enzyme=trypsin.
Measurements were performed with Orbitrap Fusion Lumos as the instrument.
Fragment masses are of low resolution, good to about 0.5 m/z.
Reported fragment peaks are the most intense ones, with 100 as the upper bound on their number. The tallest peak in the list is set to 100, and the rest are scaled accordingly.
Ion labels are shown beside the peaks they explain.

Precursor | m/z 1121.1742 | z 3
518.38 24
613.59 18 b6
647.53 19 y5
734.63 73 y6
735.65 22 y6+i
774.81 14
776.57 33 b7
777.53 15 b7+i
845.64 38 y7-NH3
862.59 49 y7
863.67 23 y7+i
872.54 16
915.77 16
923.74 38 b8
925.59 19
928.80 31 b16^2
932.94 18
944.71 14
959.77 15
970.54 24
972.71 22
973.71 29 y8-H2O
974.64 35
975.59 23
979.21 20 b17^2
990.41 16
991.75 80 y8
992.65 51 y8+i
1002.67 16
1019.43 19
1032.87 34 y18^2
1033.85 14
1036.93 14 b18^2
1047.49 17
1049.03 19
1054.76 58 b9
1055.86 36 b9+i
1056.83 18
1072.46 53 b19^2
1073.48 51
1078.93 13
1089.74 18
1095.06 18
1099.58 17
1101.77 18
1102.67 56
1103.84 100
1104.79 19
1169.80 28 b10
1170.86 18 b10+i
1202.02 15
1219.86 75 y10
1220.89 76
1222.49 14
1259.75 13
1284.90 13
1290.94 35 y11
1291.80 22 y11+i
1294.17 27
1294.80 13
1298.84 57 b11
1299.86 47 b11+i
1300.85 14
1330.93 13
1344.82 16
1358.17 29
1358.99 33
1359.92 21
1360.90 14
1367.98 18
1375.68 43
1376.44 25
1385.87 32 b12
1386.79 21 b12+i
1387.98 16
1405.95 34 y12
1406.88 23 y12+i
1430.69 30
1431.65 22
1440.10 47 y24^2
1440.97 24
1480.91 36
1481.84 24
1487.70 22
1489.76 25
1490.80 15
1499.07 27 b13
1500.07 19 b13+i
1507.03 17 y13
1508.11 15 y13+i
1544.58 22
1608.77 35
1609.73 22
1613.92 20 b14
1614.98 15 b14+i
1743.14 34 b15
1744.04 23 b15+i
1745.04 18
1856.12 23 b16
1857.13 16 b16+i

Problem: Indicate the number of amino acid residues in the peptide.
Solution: Residues: 29.

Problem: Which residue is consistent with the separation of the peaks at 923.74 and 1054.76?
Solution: A difference of 131.02 is observed; it matches methionine (M), residue mass 131.04.

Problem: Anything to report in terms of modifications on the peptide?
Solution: Nope.

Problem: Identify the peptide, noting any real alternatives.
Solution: EAALVEYFMDESLDELTDAVEEQSEELEK, 99%

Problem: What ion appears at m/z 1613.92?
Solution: Peak at m/z 1613.92, assigned b14: the first 14 residues (EAALVEYFMDESLD), charge 1+.

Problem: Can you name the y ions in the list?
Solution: y5, y6, y7, y8, y10, y11, y12, y13, y18 and y24.

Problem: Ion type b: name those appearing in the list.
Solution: b6, b7, b8, b9, b10, b11, b12, b13, b14, b15, b16, b17, b18 and b19.